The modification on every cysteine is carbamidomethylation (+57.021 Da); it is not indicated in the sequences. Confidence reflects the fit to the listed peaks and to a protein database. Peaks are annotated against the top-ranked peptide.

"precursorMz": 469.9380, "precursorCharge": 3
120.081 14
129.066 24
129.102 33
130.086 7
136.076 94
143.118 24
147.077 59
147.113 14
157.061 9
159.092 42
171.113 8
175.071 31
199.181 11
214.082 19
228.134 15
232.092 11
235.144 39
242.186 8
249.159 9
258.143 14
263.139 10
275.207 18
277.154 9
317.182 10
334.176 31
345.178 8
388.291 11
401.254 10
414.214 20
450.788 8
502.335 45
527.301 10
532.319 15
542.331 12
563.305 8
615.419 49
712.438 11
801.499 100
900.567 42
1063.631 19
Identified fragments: 147.113 [y1 +K], 275.207 [y2 +K], 388.291 [y3 +L], 502.335 [y4 +N], 615.419 [y5 +I], 801.499 [y6 +W], 401.254 [y6++], 900.567 [y7 +V], 450.788 [y7++], 1063.631 [y8 +Y], 532.319 [y8++], 175.071 [b2 +SS], 232.092 [b3 +G], 345.178 [b4 +L], 129.102 [y1-H2O], 130.086 [y1-NH3], 157.061 [b2-H2O], 214.082 [b3-H2O], 147.077 [a2], 317.182 [a4], 143.118 [internal GL-CO], 171.113 [internal GL], 228.134 [internal IN], 235.144 [internal YV-CO], 242.186 [internal LK], 249.159 [internal LY-CO], 258.143 [internal SGL], 263.139 [internal YV], 277.154 [internal LY], 334.176 [internal GLY], 414.214 [internal WIN], 527.301 [internal WINL], 136.076 [imm(Y)], 159.092 [imm(W)]
Best match: SSGLYVWINLKK
Chance of being right: 0.99
Mods: none; Calculated monoisotopic mass: 1406.7922 Da; Error: -0.0 ppm; Matched intensity: 91%; Bonds covered: 10 of 11; Precursor neutral mass: 1406.792 Da; Order not shown by the fragments: none

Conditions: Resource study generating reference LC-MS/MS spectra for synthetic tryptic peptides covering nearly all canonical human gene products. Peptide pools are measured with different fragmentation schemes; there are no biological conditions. Sample conditions: run type: standard. Fragmentation method: HCD. No biological sample was used; the peptides were synthesised.